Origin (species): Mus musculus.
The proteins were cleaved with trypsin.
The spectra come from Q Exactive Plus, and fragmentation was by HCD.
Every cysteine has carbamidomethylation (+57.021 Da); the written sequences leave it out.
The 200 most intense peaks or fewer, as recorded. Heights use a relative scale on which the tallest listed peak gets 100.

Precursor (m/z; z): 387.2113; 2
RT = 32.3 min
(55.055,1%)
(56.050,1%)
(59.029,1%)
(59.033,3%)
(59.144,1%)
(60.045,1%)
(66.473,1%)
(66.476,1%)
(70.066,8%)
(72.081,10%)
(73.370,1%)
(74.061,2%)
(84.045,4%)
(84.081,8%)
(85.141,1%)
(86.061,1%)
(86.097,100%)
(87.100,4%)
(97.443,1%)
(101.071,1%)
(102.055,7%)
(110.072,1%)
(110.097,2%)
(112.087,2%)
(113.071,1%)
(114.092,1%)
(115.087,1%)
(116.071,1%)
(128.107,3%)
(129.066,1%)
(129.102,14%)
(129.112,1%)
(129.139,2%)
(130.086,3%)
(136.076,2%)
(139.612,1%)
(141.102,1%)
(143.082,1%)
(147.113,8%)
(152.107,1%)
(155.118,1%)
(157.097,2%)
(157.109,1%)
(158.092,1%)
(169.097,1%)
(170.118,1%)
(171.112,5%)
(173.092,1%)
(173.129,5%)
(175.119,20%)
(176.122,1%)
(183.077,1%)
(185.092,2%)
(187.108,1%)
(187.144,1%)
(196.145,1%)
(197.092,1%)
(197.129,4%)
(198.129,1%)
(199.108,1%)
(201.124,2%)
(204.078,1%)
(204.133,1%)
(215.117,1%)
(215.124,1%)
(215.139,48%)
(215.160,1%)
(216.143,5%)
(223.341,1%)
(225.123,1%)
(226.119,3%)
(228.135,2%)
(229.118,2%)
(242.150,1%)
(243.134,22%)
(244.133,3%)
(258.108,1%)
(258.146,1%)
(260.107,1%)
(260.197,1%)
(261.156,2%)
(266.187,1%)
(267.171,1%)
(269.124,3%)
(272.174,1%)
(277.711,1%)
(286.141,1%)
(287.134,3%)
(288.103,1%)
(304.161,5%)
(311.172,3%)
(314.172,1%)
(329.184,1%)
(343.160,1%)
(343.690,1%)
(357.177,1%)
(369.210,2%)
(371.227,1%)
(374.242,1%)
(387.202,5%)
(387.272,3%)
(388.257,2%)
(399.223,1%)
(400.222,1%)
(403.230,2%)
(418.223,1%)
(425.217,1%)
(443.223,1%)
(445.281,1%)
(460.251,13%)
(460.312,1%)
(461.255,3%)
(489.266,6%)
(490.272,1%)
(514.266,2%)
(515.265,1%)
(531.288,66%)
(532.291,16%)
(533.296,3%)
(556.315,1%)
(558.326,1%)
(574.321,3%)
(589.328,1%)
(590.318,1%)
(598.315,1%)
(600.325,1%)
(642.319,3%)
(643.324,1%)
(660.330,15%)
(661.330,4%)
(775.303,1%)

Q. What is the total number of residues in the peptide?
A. It has 7 residues.

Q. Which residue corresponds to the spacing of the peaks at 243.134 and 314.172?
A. With a residue mass of 71.037, alanine (A) matches the gap of 71.038.

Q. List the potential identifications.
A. LEAGVER
How sure: 99%

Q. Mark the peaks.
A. 86.10 Imm-L/I | 531.29 y5+ | 215.14 a2+ | 243.13 b2+ | 175.12 y1+ | 532.29 y5+ 13C | 660.33 y6+ | 129.10 internal GV-CO | 460.25 y4+ | 72.08 Imm-V | 102.06 Imm-E | 304.16 y2+ | 216.14 a2+ 13C | 87.10 Imm-L/I 13C | 84.05 Imm-E-H2O | 661.33 y6+ 13C | 287.13 y2-NH3+ | 461.26 y4+ 13C | 642.32 y6-H2O+ | 533.30 y5+ 13C2 | 514.27 y5-NH3+ | 157.10 internal GV | 112.09 Imm-R-NH3 | 228.14 internal AGV | 403.23 y3+ | 201.12 internal VE-CO | 229.12 internal VE | 158.09 y1-NH3+ | 443.22 y4-NH3+ | 101.07 internal AG-CO | 357.18 internal EAGV | 176.12 y1+ 13C | 643.32 y6-H2O+ 13C | 314.17 b3+ | 225.12 b2-H2O+ | 515.27 y5-NH3+ 13C | 129.11 Imm-R | 157.11 y1-H2O+ | 286.14 internal GVE | 129.07 internal AG | 258.11 internal EAG

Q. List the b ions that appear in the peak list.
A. b2 and b3.